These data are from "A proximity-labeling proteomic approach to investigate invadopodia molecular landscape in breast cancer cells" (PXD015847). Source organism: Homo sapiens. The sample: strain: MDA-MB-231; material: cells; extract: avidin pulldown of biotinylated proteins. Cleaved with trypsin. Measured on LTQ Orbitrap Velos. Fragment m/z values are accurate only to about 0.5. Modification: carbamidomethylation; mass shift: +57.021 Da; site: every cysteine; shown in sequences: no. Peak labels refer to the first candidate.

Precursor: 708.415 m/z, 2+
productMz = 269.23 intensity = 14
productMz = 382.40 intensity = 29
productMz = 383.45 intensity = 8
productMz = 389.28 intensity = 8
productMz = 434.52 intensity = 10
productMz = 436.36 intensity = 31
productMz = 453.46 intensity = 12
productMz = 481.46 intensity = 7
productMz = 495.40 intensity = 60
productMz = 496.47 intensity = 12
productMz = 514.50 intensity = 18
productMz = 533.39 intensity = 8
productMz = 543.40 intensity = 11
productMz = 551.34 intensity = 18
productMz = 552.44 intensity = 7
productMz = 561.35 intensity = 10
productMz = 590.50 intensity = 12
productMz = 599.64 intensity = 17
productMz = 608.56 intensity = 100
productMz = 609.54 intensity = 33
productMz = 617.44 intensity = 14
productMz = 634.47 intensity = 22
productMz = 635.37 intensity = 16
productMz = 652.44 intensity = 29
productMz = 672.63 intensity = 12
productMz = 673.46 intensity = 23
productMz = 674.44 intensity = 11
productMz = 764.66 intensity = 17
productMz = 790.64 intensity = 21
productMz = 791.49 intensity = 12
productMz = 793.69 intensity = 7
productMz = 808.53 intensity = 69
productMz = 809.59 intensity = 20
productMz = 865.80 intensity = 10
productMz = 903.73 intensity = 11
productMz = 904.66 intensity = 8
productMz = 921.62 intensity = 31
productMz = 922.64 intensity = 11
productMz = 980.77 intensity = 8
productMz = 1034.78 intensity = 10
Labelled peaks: 436.36 y3 +FNR; 551.34 y4 +D; 652.44 y5 +T; 808.53 y7 +VG; 921.62 y8 +L; 1034.78 y9 +L; 269.23 b2 +[Acetyl]-LL; 382.40 b3 +L; 495.40 b4 +L; 608.56 b5 +L; 764.66 b7 +VG; 865.80 b8 +T; 980.77 b9 +D; 533.39 y4-H2O; 634.47 y5-H2O; 590.50 b5-H2O; 383.45 b3 13C; 496.47 b4 13C; 552.44 y4 13C; 609.54 b5 13C; 809.59 y7 13C; 922.64 y8 13C
Call: [Acetyl]-LLLLLVGTDFNR - 90%
Intensity explained: 71%
Backbone bonds with an ion: 7 of 11
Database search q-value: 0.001
Source protein: Dual E2 ubiquitin-conjugating enzyme/E3 ubiquitin-protein ligase BIRC6 (BIRC6, Q9NR09)
Residues: 2383-2394
Taxon: Homo sapiens